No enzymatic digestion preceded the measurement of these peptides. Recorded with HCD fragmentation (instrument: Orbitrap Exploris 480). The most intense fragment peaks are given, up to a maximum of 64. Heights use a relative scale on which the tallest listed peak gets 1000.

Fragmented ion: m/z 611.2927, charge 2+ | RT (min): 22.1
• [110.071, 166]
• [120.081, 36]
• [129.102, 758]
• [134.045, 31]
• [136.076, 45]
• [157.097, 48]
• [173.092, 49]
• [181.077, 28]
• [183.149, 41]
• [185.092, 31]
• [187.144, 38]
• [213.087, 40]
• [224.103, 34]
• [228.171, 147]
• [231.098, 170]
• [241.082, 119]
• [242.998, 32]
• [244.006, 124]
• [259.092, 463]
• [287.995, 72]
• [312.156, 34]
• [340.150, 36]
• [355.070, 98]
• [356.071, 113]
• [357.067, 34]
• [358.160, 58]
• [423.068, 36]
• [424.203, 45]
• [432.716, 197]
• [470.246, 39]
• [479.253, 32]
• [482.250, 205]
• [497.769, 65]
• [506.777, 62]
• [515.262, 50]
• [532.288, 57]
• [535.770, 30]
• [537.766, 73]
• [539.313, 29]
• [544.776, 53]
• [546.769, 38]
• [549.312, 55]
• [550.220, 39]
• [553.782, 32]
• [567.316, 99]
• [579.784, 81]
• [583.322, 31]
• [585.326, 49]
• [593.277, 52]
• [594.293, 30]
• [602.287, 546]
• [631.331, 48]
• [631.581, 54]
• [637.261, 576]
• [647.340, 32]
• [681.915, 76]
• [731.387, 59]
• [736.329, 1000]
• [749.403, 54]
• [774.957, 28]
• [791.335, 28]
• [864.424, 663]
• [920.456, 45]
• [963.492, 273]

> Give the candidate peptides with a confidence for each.
EEVKVSREMD - confident, 99%

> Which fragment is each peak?
* 736.329 = y_6
* 864.424 = y_7
* 637.261 = y_5
* 602.287 = p-H2O^2+
* 259.092 = b_2
* 963.492 = y_8
* 482.250 = y_8^2+
* 432.716 = y_7^2+
* 231.098 = a_2
* 228.171 = internal VK
* 241.082 = b_2-H2O
* 567.316 = b_5-H2O
* 537.766 = y_9-H2O^2+
* 358.160 = b_3
* 544.776 = b_9^2+
* 585.326 = b_5
* 424.203 = y_7-NH3^2+
* 470.246 = b_8-H2O^2+
* 546.769 = y_9^2+
* 340.150 = b_3-H2O
* 479.253 = b_8^2+
* 134.045 = y_1
* 535.770 = b_9-H2O^2+